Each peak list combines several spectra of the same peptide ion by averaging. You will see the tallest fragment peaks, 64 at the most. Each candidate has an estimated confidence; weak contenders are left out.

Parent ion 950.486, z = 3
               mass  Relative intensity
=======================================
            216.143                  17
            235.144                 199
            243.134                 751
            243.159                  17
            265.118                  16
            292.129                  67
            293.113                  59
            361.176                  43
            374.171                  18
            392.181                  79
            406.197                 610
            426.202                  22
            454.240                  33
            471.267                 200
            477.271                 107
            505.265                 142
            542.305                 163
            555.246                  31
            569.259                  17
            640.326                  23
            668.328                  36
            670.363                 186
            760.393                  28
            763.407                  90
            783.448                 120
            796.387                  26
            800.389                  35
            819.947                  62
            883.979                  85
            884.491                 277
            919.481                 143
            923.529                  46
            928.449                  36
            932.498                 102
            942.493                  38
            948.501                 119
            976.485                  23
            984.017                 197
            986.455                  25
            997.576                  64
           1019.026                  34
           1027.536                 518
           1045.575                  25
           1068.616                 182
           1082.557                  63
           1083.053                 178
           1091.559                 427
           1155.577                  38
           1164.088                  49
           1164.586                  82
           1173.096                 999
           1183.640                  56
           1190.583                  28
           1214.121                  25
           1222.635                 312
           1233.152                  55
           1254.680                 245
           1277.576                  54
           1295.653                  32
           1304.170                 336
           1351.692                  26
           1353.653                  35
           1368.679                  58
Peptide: IEYVYQSAEQLRN[Deamidated]ADALTLQAPAQR
Assignment confidence: secure, 99%
Molecular formula: C124H197N35O42
Calculated monoisotopic mass: 2848.4355 Da
Protein: Glucose-1-phosphatase (agp, P19926)
Position in protein: 359-383
Species: Escherichia coli
Residues whose order the peaks leave open: R12-N13, P22-R25
Peak identities: 471.267 is y4 | 542.305 is y5 | 670.363 is y6 | 783.448 is y7 | 884.491 is y8 | 997.576 is y9 | 1068.616 is y10 | 1183.640 is y11 | 1254.680 is y12 | 763.407 is y14 2+ | 819.947 is y15 2+ | 883.979 is y16 2+ | 948.501 is y17 2+ | 984.017 is y18 2+ | 1027.536 is y19 2+ | 1091.559 is y20 2+ | 1173.096 is y21 2+ | 1222.635 is y22 2+ | 1304.170 is y23 2+ | 1368.679 is y24 2+ | 243.134 is b2 | 406.197 is b3 | 505.265 is b4 | 668.328 is b5 | 796.387 is b6 | 454.240 is y4-NH3 | 1351.692 is y13-H2O | 1019.026 is y19-NH3 2+ | 1082.557 is y20-H2O 2+ | 1083.053 is y20-NH3 2+ | 1164.088 is y21-H2O 2+ | 1164.586 is y21-NH3 2+ | 1214.121 is y22-NH3 2+ | 1295.653 is y23-NH3 2+ | 477.271 is a4 | 640.326 is a5 | 265.118 is EY-CO internal | 292.129 is YQ internal | 293.113 is EY internal | 374.171 is EYV-H2O internal | 392.181 is EYV internal | 426.202 is YVY internal | 555.246 is EYVY internal

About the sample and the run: Sampled organism(s): Escherichia coli. Method used for fragmentation: HCD.